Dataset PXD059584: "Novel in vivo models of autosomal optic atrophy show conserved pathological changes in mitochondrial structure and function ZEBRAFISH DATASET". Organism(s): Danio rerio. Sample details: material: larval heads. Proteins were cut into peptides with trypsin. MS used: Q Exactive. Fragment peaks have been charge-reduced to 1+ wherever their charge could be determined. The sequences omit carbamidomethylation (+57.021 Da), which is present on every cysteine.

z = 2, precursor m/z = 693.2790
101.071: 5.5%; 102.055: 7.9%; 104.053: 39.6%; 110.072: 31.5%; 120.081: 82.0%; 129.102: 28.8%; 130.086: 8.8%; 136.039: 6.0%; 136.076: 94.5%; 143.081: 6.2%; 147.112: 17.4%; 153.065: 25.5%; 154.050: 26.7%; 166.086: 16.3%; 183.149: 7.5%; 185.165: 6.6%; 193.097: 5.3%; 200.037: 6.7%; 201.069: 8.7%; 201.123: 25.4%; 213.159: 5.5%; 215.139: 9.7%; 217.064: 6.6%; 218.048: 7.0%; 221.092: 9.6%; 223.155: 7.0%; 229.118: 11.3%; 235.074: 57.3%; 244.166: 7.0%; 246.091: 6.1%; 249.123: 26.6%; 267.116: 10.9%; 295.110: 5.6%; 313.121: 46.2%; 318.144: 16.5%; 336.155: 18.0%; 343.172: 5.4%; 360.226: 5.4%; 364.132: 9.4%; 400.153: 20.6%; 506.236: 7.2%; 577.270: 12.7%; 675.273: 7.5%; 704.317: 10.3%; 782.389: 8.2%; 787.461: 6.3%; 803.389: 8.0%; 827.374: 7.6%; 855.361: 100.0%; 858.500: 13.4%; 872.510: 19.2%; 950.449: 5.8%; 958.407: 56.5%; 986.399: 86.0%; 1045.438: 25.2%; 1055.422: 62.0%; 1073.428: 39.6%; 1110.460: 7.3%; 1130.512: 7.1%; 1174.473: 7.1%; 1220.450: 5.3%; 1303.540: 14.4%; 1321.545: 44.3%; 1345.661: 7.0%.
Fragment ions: [(166.09, "y1"), (313.12, "y2"), (400.15, "y3"), (343.17, "b3"), (506.24, "b4"), (577.27, "b5"), (855.36, "b7"), (986.40, "b8"), (1073.43, "b9"), (249.12, "y2-CH4SO"), (295.11, "y2-H2O"), (336.16, "y3-CH4SO"), (675.27, "b6-NH3"), (1055.42, "b9-H2O"), (958.41, "a8"), (1045.44, "a9"), (217.06, "internal SM[Oxidation]-H2O"), (235.07, "internal SM[Oxidation]"), (102.06, "immonium E"), (104.05, "immonium M"), (120.08, "immonium F"), (136.08, "immonium Y")]
Suggested sequence: RGEYADYMSM[Oxidation]F
Chance of being right: 0.99
Competing matches: none
Modified residues: oxidation on M10 | Molecular formula: C60H84N14O20S2 | Precursor error: +0.5 ppm | Intensity explained: 63% | Order not shown by the fragments: R1-E3, D6-Y7